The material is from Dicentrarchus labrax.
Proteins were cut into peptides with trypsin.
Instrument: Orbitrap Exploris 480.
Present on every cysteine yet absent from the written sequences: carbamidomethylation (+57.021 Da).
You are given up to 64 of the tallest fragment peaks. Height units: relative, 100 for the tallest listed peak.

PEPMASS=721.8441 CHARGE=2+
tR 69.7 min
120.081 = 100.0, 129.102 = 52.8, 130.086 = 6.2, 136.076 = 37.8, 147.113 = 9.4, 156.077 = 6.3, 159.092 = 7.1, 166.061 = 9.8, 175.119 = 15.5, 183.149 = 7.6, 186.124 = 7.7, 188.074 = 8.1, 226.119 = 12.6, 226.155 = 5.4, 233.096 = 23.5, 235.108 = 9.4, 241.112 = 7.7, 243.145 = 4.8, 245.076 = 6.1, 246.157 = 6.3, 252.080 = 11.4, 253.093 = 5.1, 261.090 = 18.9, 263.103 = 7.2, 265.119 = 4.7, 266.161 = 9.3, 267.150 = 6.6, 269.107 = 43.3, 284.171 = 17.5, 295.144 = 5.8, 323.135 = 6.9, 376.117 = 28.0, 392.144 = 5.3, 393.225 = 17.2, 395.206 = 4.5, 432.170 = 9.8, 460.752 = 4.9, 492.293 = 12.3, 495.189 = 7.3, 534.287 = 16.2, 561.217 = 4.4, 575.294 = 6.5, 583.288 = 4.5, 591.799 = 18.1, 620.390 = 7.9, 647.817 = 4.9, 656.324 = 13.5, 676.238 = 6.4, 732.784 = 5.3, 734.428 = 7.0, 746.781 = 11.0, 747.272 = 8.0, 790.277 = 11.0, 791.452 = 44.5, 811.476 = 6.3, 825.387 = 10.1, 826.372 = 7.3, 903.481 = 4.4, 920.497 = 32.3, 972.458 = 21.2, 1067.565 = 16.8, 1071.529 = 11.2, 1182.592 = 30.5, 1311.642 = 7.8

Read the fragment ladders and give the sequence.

Since the precursor at m/z 721.8441 has charge 2+, its neutral mass is 1441.674 Da.

We read the y series from the C-terminus, starting from water plus a proton (19.018):
y1 175.119: +156.101 = R
y2 246.157: +71.038 = A
y3 393.225: +147.068 = F
y4 492.293: +99.068 = V
y5 620.390: +128.097 = K
y6 734.428: +114.038 = N
y7 791.452: +57.024 = G
y8 920.497: +129.045 = E
y9 1067.565: +147.068 = F
y10 1182.592: +115.027 = D
y11 1311.642: +129.050 = E
Gap between the last y ion and the whole peptide (MH+): 131.04 = M

The b-ion series, read from the N-terminus, with a start of 1.007 (one proton):
b2 261.090: +260.083 = a gap that could be E + M
b3 376.117: +115.027 = D

So the match is MEDFEGNKVFAR, and its mass works out to 1441.666 Da.

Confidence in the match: 0.90
Identified fragments:
* 175.119 = y1
* 246.157 = y2
* 393.225 = y3
* 492.293 = y4
* 620.390 = y5
* 734.428 = y6
* 791.452 = y7
* 920.497 = y8
* 460.752 = y8^2
* 1067.565 = y9
* 534.287 = y9^2
* 1182.592 = y10
* 591.799 = y10^2
* 1311.642 = y11
* 656.324 = y11^2
* 261.090 = b2
* 376.117 = b3
* 583.288 = y10-NH3^2
* 233.096 = a2
* 235.108 = int DF-CO
* 243.145 = int NK
* 245.076 = int ED
* 263.103 = int DF
* 392.144 = int EDF
* 120.081 = imm(F)